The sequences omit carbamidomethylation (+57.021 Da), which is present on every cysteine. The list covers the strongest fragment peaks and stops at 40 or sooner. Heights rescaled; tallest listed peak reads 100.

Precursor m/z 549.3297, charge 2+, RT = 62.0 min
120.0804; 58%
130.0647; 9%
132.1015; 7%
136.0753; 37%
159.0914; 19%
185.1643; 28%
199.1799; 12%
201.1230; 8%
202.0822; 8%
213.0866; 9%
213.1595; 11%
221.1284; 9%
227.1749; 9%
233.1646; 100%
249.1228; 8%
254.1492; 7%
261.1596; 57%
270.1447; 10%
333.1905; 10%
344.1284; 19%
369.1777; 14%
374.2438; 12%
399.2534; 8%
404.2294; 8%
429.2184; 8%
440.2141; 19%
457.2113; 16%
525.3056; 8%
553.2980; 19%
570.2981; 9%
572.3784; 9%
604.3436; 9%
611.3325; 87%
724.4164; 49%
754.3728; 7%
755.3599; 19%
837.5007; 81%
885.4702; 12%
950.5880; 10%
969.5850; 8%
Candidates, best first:
#1 FLILPDMLK(+8.01): 99%
Elemental formula: C47[13C]6H88N8[15N]2O12S
Calculated mass: 1096.6446 Da
Explained intensity: 62%
Cleavages seen: 5 of 8
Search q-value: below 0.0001
Source protein: Small nuclear ribonucleoprotein Sm D3 (SNRPD3, P62318)
Taxon: Homo sapiens
Annotation: 120.0804 immonium F; 199.1799 LI-CO internal; 213.0866 PD internal; 227.1749 LI internal; 233.1646 a2; 261.1596 b2; 344.1284 PDM internal; 374.2438 b3; 399.2534 y3; 457.2113 LPDM internal; 611.3325 y5; 724.4164 y6; 837.5007 y7; 950.5880 y8

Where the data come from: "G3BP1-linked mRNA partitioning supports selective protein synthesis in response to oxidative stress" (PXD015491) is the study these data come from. Taxon: Homo sapiens. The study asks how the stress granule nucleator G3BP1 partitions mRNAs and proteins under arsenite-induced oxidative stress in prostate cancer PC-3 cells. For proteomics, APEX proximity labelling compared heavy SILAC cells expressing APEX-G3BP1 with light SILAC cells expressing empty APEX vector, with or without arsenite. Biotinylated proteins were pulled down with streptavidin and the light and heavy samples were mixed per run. The sample: strain: PC-3; material: cells; extract: streptavidin pull-down of APEX-biotinylated proteins; silac mix: light empty-vector APEX control and heavy APEX-G3BP1. Proteins were cut into peptides with trypsin. The fragmentation method was HCD, and the measurements were made on Orbitrap Fusion Lumos.